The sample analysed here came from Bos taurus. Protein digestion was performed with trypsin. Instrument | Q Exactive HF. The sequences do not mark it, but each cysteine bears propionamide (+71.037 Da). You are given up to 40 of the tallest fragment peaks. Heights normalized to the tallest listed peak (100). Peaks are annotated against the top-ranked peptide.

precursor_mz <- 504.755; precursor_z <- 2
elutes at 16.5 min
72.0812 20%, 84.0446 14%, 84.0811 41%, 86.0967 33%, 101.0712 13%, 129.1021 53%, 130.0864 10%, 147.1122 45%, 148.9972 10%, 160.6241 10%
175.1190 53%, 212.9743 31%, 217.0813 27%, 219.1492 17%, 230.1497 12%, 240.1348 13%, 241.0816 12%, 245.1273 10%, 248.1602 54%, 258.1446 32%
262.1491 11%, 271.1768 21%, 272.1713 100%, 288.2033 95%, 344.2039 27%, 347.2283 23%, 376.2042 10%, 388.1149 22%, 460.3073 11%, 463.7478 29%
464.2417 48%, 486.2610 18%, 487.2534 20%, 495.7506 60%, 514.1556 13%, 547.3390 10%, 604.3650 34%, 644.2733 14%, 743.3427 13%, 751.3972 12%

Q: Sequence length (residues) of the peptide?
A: Residues: 9.

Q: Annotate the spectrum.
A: y1 +K = 147.1122; y2 +T = 248.1602; y3 +V = 347.2283; y4 +I = 460.3073; y5 +S = 547.3390; y6 +G = 604.3650; y7 +M(+15.99) = 751.3972; y7^2 = 376.2042; y1-H2O = 129.1021; y1-NH3 = 130.0864; y2-H2O = 230.1497; y7-CH4SO^2 = 344.2039; b2-NH3 = 241.0816; b3-NH3 = 388.1149; b6-H2O = 644.2733; b7-H2O = 743.3427; a1 = 101.0712; precursor-H2O^2 = 495.7506; GSI-H2O internal = 240.1348; GSI internal = 258.1446; imm. V = 72.0812; imm. E-H2O = 84.0446; imm. K-NH3 = 84.0811; imm. L/I = 86.0967

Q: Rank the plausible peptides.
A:
1) QEM(+15.99)GSIVTK (prob. 99%)

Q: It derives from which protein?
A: CD82 antigen (CD82, A0AAA9RU66), residues 231 to 239.

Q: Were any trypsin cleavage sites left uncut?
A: Missed cleavages: none.

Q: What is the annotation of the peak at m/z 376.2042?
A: m/z 376.2042 is y7^2: the last 7 residues (MGSIVTK), charge 2+.

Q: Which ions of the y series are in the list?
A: y1, y2, y3, y4, y5, y6 and y7.